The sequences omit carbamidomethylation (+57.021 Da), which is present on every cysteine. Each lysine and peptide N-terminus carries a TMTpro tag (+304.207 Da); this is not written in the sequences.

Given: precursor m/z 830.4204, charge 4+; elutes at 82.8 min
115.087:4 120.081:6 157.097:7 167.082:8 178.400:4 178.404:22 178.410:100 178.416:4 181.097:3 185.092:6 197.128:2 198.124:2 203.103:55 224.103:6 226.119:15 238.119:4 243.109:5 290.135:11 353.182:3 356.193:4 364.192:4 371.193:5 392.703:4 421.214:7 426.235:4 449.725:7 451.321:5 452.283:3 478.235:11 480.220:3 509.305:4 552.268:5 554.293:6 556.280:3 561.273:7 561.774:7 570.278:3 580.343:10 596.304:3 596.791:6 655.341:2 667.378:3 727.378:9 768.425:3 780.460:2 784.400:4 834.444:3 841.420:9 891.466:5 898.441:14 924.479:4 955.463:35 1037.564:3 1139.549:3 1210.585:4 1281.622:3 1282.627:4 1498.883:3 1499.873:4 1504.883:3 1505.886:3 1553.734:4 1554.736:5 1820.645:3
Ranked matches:
* FGAM(+15.99)GGGGPSAAGGGTPQPTATPTLNQLLTSPS (prob. 90%)
Precursor error: +0.1 ppm
Explained intensity: 44%
From protein: AT-rich interactive domain-containing protein 1A (ARID1A, O14497)
Organism: Homo sapiens
Observed mass: 3317.652 Da
Cleavage: one end was not made by the enzyme
Order taken from the database: P9-S10, G13-T16, P17-T30, P32-S33
Ions assigned: 120.081 [imm. F] | 185.092 [y2-H2O+] | 203.103 [y2+] | 243.109 [int AGGG] | 290.135 [y3+] | 356.193 [int LNQ] | 371.193 [int PTAT] | 426.235 [int PTLN] | 452.283 [b1+] | 509.305 [b2+] | 554.293 [int PTLNQ] | 580.343 [b3+] | 596.304 [int PQPTAT] | 667.378 [int PTLNQL] | 727.378 [b4+] | 784.400 [b5+] | 834.444 [b7-CH4SO+] | 841.420 [b6+] | 891.466 [b8-CH4SO+] | 898.441 [b7+] | 955.463 [b8+] | 1139.549 [b10+] | 1210.585 [b11+] | 1281.622 [b12+] | 1282.627 [b12+ isotope] | 1553.734 [b16+] | 1554.736 [b16+ isotope]

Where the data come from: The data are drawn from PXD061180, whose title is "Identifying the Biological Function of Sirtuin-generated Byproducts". The material is from Homo sapiens. Protein cleavage by trypsin. The mass spectrometer used was Orbitrap Fusion Lumos, with HCD as the fragmentation method.